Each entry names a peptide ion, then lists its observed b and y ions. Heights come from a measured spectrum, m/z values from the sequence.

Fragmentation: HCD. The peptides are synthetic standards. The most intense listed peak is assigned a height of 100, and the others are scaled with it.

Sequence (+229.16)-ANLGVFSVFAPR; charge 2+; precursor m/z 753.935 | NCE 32
[175.119, 30%] y1
[272.172, 55%] y2
[301.207, 100%] b1
[343.209, 27%] y3
[415.250, 85%] b2
[490.277, 20%] y4
[528.334, 65%] b3
[585.356, 44%] b4
[589.346, 10%] y5
[676.378, 21%] y6
[684.424, 73%] b5
[823.446, 41%] y7
[831.493, 30%] b6
[918.525, 38%] b7
[922.515, 14%] y8
[979.536, 76%] y9
[1017.593, 39%] b8
[1092.620, 27%] y10
[1164.661, 35%] b9
[1206.663, 51%] y11
[1235.699, 42%] b10

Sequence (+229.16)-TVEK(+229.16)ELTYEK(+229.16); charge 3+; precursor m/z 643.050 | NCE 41
[331.218, 59%] b1
[376.276, 72%] y1
[430.286, 33%] b2
[458.797, 18%] b4 2+
[505.318, 52%] y2
[523.318, 100%] b5 2+
[559.329, 45%] b3
[579.860, 52%] b6 2+
[630.384, 53%] b7 2+
[668.382, 74%] y3
[684.911, 37%] y7 2+
[711.916, 18%] b8 2+
[749.432, 26%] y8 2+
[769.429, 76%] y4
[776.437, 46%] b9 2+
[798.966, 32%] y9 2+
[882.513, 45%] y5
[1011.556, 33%] y6
[1045.629, 15%] b5
[1158.714, 5%] b6
[1259.761, 5%] b7

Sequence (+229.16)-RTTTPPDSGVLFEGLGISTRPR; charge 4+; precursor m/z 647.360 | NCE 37
[175.119, 17%] y1
[272.172, 17%] y2
[345.211, 11%] b4 2+
[365.222, 6%] y6 2+
[393.733, 22%] y7 2+
[442.264, 6%] b6 2+
[450.275, 6%] y8 2+
[478.785, 56%] y9 2+
[499.777, 94%] b7 2+
[529.320, 6%] y4
[543.293, 28%] b8 2+
[571.804, 56%] b9 2+
[616.353, 22%] y5
[616.841, 44%] y11 2+
[621.338, 100%] b10 2+
[633.343, 39%] y18 3+
[673.383, 56%] y12 2+
[677.880, 89%] b11 2+
[689.414, 17%] b4
[722.917, 6%] y13 2+
[729.437, 6%] y6
[751.428, 44%] y14 2+
[772.423, 6%] b20 3+
[786.467, 28%] b5
[794.944, 83%] y15 2+
[815.936, 22%] b13 2+
[844.446, 39%] b14 2+
[852.457, 28%] y16 2+
[900.984, 61%] y17 2+
[929.499, 11%] b16 2+
[949.510, 28%] y18 2+
[956.564, 11%] y9
[998.547, 6%] b7
[1085.606, 6%] y10
[1142.600, 11%] b9
[1241.669, 6%] b10

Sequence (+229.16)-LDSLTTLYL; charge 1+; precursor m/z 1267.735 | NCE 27
[295.165, 3%] y2
[343.254, 18%] b1
[458.281, 69%] b2
[545.313, 31%] b3
[658.397, 56%] b4
[759.445, 54%] b5
[860.493, 63%] b6
[973.577, 100%] b7
[1136.640, 30%] b8

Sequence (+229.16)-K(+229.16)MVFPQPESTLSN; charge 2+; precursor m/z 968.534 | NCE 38
[133.061, 10%] y1
[220.093, 19%] y2
[333.177, 3%] y3
[587.428, 45%] b1
[595.362, 100%] b6 2+
[643.888, 2%] b7 2+
[708.410, 23%] b8 2+
[718.469, 44%] b2
[747.352, 6%] y7
[751.926, 8%] b9 2+
[802.450, 2%] b10 2+
[817.537, 61%] b3
[964.605, 65%] b4
[1061.658, 3%] b5
[1189.717, 35%] b6
[1415.812, 2%] b8

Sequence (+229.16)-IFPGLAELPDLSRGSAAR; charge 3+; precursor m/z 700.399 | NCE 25
[343.254, 21%] b1
[409.236, 64%] y8 2+
[461.247, 4%] y5
[490.323, 21%] b2
[515.275, 11%] y10 2+
[571.817, 100%] y11 2+
[644.397, 5%] b4
[757.481, 5%] b5
[805.436, 54%] y16 2+
[819.974, 6%] b13 2+
[828.518, 4%] b6
[878.971, 49%] y17 2+
[927.520, 7%] b16 2+
[957.561, 61%] b7
[963.038, 31%] b17 2+
[1070.645, 10%] b8
[1282.724, 24%] b10

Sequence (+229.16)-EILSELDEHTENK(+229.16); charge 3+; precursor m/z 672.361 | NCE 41
[359.213, 100%] b1
[376.276, 64%] y1
[429.238, 12%] y5 2+
[472.297, 87%] b2
[490.319, 71%] y2
[585.381, 68%] b3
[619.361, 67%] y3
[648.338, 5%] b9 2+
[672.413, 45%] b4
[720.409, 86%] y4
[801.456, 63%] b5
[857.468, 10%] y5
[914.540, 11%] b6
[1029.567, 54%] b7
[1101.537, 3%] y7
[1158.609, 17%] b8

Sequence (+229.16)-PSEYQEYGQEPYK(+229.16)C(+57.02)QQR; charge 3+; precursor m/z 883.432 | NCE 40
[175.119, 64%] y1
[303.178, 7%] y2
[414.255, 16%] b2
[431.236, 7%] y3
[543.298, 100%] b3
[591.267, 15%] y4
[604.824, 35%] y7 2+
[706.361, 53%] b4
[834.419, 47%] b5
[843.417, 12%] y11 2+
[948.525, 13%] y5
[963.462, 73%] b6
[1126.525, 13%] b7
[1183.547, 23%] b8
[1208.641, 51%] y7
[1237.589, 11%] b16 2+
[1311.605, 15%] b9
[1337.683, 11%] y8
[1522.763, 14%] y10

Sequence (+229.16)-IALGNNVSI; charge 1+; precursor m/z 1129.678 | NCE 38
[343.254, 73%] b1
[414.291, 100%] b2
[527.375, 40%] b3
[584.397, 23%] b4
[698.440, 29%] b5
[812.483, 41%] b6
[911.551, 8%] b7
[998.583, 3%] b8

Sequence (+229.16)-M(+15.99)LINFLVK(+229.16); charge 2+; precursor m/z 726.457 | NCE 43
[376.276, 100%] y1
[377.206, 30%] b1
[475.344, 50%] y2
[490.290, 14%] b2
[588.428, 32%] y3
[603.374, 5%] b3
[717.417, 7%] b4
[735.497, 26%] y4
[849.540, 37%] y5
[864.485, 3%] b5
[962.624, 17%] y6
[977.569, 3%] b6
[1075.708, 12%] y7

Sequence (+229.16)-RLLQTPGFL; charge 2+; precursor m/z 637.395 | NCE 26
[132.102, 3%] y1
[279.170, 11%] y2
[370.753, 4%] b4 2+
[386.271, 4%] b1
[421.276, 20%] b5 2+
[433.245, 49%] y4
[469.803, 4%] b6 2+
[498.314, 18%] b7 2+
[499.355, 2%] b2
[534.292, 13%] y5
[571.848, 100%] b8 2+
[612.439, 5%] b3
[740.498, 10%] b4
[841.546, 23%] b5

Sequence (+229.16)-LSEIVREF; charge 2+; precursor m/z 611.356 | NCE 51
[166.086, 10%] y1
[343.254, 18%] b1
[430.286, 29%] b2
[451.230, 3%] y3
[550.298, 3%] y4
[559.329, 100%] b3
[663.382, 4%] y5
[672.413, 21%] b4
[771.481, 3%] b5
[879.457, 2%] y7

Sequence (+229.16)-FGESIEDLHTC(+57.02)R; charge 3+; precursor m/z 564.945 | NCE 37
[175.119, 53%] y1
[287.132, 35%] y4 2+
[335.150, 11%] y2
[343.674, 13%] y5 2+
[377.239, 10%] b1
[401.187, 3%] y6 2+
[434.260, 12%] b2
[436.197, 55%] y3
[563.303, 51%] b3
[573.256, 59%] y4
[650.335, 100%] b4
[686.340, 31%] y5
[763.419, 24%] b5
[801.367, 25%] y6
[892.461, 12%] b6
[930.410, 28%] y7
[1007.488, 65%] b7
[1120.572, 5%] b8
[1130.526, 5%] y9

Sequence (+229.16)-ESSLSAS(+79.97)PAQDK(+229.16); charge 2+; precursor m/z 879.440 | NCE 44
[359.213, 49%] b1
[376.276, 100%] y1
[446.245, 36%] b2
[491.303, 23%] y2
[533.277, 65%] b3
[619.361, 18%] y3
[646.361, 38%] b4
[690.398, 9%] y4
[733.393, 38%] b5
[787.451, 32%] y5
[804.430, 8%] b6